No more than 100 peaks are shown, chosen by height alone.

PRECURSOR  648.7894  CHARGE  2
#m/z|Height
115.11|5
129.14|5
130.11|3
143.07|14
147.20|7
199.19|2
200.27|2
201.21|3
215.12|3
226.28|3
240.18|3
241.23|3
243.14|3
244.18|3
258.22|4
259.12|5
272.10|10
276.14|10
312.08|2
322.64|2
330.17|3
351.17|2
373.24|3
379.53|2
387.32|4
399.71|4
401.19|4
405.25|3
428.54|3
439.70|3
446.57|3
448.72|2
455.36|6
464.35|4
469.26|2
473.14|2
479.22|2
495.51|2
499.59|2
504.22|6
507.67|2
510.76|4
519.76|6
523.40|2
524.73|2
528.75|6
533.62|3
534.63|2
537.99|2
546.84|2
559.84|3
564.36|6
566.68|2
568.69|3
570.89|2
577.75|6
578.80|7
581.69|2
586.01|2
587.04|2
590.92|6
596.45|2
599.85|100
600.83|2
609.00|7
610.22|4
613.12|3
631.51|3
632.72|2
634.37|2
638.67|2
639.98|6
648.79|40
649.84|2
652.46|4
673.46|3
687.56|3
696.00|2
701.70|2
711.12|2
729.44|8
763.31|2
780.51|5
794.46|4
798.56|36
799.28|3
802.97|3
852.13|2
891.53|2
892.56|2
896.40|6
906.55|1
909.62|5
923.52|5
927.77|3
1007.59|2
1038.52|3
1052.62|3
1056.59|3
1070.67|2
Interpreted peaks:
ion	m/z
parent-H3PO4++	599.85
y7-H3PO4+	798.56
b2+	143.07
y2+	276.14
b3+	272.10
y1+	147.20
y7+	896.40
y4+	504.22
a2+	115.11
b9-H3PO4+	923.52
y2-NH3+	259.12
b4+	401.19
b8-H3PO4+	794.46
y2-H2O+	258.22
y9-H3PO4+	1056.59
y3+	405.25
a4+	373.24
y6+	799.28
b10-H3PO4+	1052.62
Candidate: AAEEPS[Phospho]KVEEK
Match confidence: near certain
Also possible: none
Modifications: phosphorylation on S6 | Chemical formula: C51H86N13O24P | Calculated mass: 1295.5646 Da | Matched intensity: 45% | Residues the ladder does not order: S6-K7

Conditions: Sample species: Homo sapiens. The sample: material: fresh frozen brain tissue; clinical group: glioblastoma multiforme. Run on Orbitrap Fusion Lumos. MS2 resolution: low (0.5 m/z tolerance).